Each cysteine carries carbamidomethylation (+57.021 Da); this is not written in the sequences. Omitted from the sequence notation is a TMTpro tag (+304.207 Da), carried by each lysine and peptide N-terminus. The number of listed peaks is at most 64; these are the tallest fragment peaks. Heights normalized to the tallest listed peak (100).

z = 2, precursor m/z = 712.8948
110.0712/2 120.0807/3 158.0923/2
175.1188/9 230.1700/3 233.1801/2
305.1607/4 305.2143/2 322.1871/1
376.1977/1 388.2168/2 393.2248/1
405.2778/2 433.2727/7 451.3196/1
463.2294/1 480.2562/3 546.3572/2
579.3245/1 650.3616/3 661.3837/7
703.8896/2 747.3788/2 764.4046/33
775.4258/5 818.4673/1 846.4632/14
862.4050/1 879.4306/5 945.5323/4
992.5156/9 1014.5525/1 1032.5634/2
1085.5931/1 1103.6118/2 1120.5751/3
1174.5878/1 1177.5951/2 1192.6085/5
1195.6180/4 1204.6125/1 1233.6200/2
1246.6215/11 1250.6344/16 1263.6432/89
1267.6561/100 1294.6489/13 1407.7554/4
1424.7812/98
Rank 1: QLDNAVSAFR [almost certain, 99%]
Modified residues: only the fixed ones
Formula: C56[13C]7H102N16[15N]2O19
Theoretical neutral mass: 1423.7744 Da
Precursor mass error: +0.4 ppm
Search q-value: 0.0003
Residues whose order the peaks leave open: none
Explained peaks:
110.0712/2 [?] 120.0807/3 [F immonium] 158.0923/2 [y1-NH3]
175.1188/9 [y1] 230.1700/3 [?] 233.1801/2 [?]
305.1607/4 [y2-NH3] 305.2143/2 [cleaved tag] 322.1871/1 [y2]
376.1977/1 [y3-NH3] 388.2168/2 [?] 393.2248/1 [y3]
405.2778/2 [a1] 433.2727/7 [b1] 451.3196/1 [?]
463.2294/1 [y4-NH3] 480.2562/3 [y4] 546.3572/2 [b2]
579.3245/1 [y5] 650.3616/3 [y6] 661.3837/7 [b3]
703.8896/2 [parent-H2O(2+)] 747.3788/2 [y7-NH3] 764.4046/33 [y7]
775.4258/5 [b4] 818.4673/1 [a5] 846.4632/14 [b5]
862.4050/1 [y8-NH3] 879.4306/5 [y8] 945.5323/4 [b6]
992.5156/9 [y9] 1014.5525/1 [b7-H2O] 1032.5634/2 [b7]
1085.5931/1 [b8-H2O] 1103.6118/2 [?] 1120.5751/3 [?]
1174.5878/1 [?] 1177.5951/2 [?] 1192.6085/5 [?]
1195.6180/4 [?] 1204.6125/1 [?] 1233.6200/2 [?]
1246.6215/11 [?] 1250.6344/16 [?] 1263.6432/89 [?]
1267.6561/100 [?] 1294.6489/13 [?] 1407.7554/4 [?]
1424.7812/98 [parent]

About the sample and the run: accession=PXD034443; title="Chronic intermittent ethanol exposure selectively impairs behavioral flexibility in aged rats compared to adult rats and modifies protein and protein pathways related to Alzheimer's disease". Material from Rattus norvegicus was analysed. The sample: material: hippocampus; time: aged (70 weeks old at start); tmt mix: ethanol gavage and water gavage rats; fraction: 2. Enzyme used for proteolysis: trypsin. Acquired on Q Exactive HF.